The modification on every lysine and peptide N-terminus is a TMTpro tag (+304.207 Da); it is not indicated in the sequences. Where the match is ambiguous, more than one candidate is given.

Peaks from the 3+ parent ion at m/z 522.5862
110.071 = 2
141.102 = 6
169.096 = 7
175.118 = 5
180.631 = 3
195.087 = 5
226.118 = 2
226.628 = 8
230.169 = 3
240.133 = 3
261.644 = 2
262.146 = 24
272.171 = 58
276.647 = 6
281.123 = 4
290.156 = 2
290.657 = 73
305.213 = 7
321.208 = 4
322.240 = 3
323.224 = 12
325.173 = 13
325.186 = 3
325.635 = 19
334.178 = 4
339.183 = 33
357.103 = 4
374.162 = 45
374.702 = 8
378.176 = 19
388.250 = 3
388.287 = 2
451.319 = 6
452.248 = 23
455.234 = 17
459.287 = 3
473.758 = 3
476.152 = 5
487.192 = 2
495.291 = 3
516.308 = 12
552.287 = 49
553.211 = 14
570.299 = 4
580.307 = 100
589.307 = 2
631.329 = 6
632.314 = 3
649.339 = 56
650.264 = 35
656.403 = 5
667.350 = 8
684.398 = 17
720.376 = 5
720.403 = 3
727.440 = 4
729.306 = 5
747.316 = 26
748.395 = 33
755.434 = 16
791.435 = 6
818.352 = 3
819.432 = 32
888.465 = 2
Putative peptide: M[Oxidation]AGPAAPPGGS[Phospho]PR
Estimated confidence: firm, 99%
Close rivals: -
Molecular formula: C57[13C]7H106N17[15N]2O22PS
Error: -1.7 ppm
Bond coverage: 8 of 12
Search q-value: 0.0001
Neutral mass: 1564.737 Da
Order taken from the database: A2-G3, P4-A5, G9-S11
Annotation: 141.102 [internal-PA-CO], 169.096 [internal-PA], 175.118 [y1], 226.118 [internal-AGP], 240.133 [internal-PAA], 272.171 [y2], 276.647 [y6-H3PO4 2+], 305.213 [intact tag], 325.173 [y7-H3PO4 2+], 325.635 [y6 2+], 374.162 [y7 2+], 452.248 [b1], 455.234 [y5-H3PO4], 459.287 [b2-CH4SO], 476.152 [internal-PPGGS[Phospho]], 495.291 [a2], 516.308 [b3-CH4SO], 552.287 [y6-H3PO4], 553.211 [y5], 580.307 [b3], 649.339 [y7-H3PO4], 650.264 [y6], 684.398 [b5-CH4SO], 720.376 [y8-H3PO4], 720.403 [a5], 729.306 [y7-H2O], 747.316 [y7], 748.395 [b5], 755.434 [b6-CH4SO], 791.435 [a6], 818.352 [y8], 819.432 [b6], 888.465 [y10-H3PO4]

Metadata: Experimental condition: fraction: 1. The protease here was trypsin. MS/MS fragmentation: HCD.